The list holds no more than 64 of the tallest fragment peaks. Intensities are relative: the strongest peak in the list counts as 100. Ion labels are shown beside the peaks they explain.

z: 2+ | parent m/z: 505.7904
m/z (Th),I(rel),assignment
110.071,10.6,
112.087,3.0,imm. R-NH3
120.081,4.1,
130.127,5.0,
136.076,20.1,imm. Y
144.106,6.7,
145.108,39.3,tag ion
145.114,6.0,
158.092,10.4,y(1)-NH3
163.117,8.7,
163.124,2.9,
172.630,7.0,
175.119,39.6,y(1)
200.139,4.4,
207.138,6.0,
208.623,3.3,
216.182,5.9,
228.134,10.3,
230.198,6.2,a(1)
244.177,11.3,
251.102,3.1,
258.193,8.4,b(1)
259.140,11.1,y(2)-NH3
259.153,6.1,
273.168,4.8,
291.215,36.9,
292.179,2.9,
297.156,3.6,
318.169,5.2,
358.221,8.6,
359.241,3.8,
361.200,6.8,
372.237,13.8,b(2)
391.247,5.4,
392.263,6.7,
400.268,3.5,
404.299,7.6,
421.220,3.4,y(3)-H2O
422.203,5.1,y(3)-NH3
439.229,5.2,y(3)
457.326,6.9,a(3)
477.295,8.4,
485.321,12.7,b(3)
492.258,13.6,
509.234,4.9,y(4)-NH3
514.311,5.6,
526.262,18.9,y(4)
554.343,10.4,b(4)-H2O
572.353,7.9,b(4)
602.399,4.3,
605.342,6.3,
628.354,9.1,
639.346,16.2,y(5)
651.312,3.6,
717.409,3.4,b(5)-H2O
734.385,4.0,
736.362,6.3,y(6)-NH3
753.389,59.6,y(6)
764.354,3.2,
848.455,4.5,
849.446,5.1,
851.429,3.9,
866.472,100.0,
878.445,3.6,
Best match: (itraq4)-LNISYTR, very strong, 99%
Modifications: an iTRAQ 4-plex tag on the N-terminus; Monoisotopic mass: 1009.5678 Da; Share of listed intensity explained: 46%; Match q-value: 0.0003; Protein: Methylcrotonoyl-CoA carboxylase subunit alpha, mitochondrial (Mccc1, Q99MR8); Protein's organism: Mus musculus; Precursor neutral mass: 1009.566 Da; Order not fixed by the main ion series: Y5-T6

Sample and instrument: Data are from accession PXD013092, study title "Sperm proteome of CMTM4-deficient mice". The sample originates from Mus musculus. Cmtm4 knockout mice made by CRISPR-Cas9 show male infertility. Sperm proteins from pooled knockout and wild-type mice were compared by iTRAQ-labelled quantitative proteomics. Experimental condition: material: sperm; itraq mix: Cmtm4 knockout and wild type. The proteins were cleaved with trypsin. Note that the instrument was Q Exactive.